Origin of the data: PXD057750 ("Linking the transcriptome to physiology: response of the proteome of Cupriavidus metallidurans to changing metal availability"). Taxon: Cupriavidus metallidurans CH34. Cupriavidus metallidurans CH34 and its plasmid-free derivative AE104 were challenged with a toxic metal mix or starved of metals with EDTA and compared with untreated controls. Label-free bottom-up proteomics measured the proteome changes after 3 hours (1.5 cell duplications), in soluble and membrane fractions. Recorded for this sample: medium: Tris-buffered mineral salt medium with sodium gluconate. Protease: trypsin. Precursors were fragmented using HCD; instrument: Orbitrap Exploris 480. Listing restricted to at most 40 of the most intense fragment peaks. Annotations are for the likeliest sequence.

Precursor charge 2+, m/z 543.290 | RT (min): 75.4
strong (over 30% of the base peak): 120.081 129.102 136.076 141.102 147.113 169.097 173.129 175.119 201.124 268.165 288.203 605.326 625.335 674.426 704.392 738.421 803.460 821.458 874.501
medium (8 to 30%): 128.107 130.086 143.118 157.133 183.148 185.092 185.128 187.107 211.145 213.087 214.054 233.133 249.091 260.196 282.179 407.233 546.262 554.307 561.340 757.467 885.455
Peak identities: 147.113 (y_1 +K), 260.196 (y_2 +I), 407.233 (y_3 +M(+15.99)), 625.335 (y_5 +AF), 738.421 (y_6 +L), 885.455 (y_7 +M(+15.99)), 201.124 (b_2 +VT), 129.102 (y_1-H2O), 130.086 (y_1-NH3), 561.340 (y_5-CH4SO), 674.426 (y_6-CH4SO), 821.458 (y_7-CH4SO), 173.129 (a_2), 120.081 (immonium F)
Assignment: VTM(+15.99)LAFM(+15.99)IK
Confidence: high, 99%
Calculated mass: 1084.5661 Da
Matched intensity: 33%
Species: Cupriavidus metallidurans
Measured neutral mass: 1084.565 Da
Residues whose order the peaks leave open: V1-T2, A5-F6